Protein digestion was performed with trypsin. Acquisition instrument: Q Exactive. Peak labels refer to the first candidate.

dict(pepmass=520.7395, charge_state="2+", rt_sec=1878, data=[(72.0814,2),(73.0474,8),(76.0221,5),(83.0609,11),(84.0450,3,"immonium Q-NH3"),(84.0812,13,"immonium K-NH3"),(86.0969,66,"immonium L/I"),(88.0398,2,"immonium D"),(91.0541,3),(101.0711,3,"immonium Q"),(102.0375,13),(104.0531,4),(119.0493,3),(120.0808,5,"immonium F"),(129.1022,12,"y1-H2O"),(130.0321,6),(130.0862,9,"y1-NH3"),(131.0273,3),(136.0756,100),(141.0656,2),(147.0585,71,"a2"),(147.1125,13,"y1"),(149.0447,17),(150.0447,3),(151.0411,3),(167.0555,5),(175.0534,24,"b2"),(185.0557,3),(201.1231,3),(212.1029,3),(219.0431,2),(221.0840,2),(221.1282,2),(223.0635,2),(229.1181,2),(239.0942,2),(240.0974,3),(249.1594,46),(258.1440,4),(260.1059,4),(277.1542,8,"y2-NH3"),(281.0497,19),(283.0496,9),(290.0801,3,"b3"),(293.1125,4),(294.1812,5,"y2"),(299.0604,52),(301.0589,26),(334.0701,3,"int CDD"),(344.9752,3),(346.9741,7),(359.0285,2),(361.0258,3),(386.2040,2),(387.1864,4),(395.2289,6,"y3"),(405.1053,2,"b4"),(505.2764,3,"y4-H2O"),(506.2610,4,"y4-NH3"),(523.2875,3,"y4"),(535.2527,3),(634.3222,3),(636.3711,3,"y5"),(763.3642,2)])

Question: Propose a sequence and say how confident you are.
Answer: ACDDIQTFK, probability 0.99